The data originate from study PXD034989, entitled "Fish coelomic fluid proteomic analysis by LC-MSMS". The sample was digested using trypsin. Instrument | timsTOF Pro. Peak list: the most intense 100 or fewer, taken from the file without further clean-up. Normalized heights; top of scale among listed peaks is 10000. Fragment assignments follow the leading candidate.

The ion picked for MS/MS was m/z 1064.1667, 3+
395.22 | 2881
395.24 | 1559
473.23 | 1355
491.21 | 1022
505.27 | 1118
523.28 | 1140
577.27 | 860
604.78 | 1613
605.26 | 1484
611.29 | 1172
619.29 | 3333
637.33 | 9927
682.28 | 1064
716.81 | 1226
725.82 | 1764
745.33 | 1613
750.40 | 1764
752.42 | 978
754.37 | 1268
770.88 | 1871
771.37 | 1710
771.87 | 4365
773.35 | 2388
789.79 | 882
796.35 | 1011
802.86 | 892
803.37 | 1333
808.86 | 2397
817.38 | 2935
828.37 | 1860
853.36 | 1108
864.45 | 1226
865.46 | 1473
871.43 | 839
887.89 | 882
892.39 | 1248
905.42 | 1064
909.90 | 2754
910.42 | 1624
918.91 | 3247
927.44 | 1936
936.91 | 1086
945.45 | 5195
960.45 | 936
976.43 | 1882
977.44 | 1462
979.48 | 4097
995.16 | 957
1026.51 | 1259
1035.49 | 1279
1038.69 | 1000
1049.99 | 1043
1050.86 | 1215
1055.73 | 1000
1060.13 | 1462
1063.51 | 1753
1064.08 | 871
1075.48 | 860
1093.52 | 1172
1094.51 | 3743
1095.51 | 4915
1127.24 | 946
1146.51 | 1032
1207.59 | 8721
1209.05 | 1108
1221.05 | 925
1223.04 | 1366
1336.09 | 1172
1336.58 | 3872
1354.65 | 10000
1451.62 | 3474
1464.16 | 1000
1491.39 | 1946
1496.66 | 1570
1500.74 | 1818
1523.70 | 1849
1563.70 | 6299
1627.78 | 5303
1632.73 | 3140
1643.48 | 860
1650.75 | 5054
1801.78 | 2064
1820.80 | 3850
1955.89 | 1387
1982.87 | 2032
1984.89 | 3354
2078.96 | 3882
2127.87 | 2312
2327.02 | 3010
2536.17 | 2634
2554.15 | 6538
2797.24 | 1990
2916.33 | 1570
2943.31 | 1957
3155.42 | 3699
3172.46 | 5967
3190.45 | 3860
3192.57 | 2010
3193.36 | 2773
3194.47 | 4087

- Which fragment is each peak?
  395.22  y3 +FTK
523.28  y4 +Q
637.33  y5 +N
750.40  y6 +I
864.45  y7 +N
979.48  y8 +D
1094.51  y9 +D
1207.59  y10 +L
1354.65  y11 +F
770.88  y12 2+ +W
1627.78  y13 +S
1049.99  y17 2+
745.33  b6
945.45  b8 +TV
473.23  b8 2+
1336.58  b11 +FDE
725.82  b12 2+ +N
1563.70  b13 +L
1650.75  b14 +S
918.91  b15 2+ +W
2327.02  b19
1221.05  b20 2+ +N
2554.15  b21 +I
2943.31  b24 +NQF
505.27  y4-H2O
1523.70  y12-NH3
828.37  b7-H2O
927.44  b8-H2O
716.81  b12-H2O 2+
773.35  b13-H2O 2+
1632.73  b14-H2O
817.38  b14-NH3 2+
909.90  b15-H2O 2+
2078.96  b17-H2O
2536.17  b21-H2O
491.21  internal-VFDE
1095.51  y9 13C

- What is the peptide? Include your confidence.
  EFHM[Oxidation]LATVFDENLSWFLDDNINQFTK 99%

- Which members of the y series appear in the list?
  y3, y4, y5, y6, y7, y8, y9, y10, y11, y12, y13 and y17.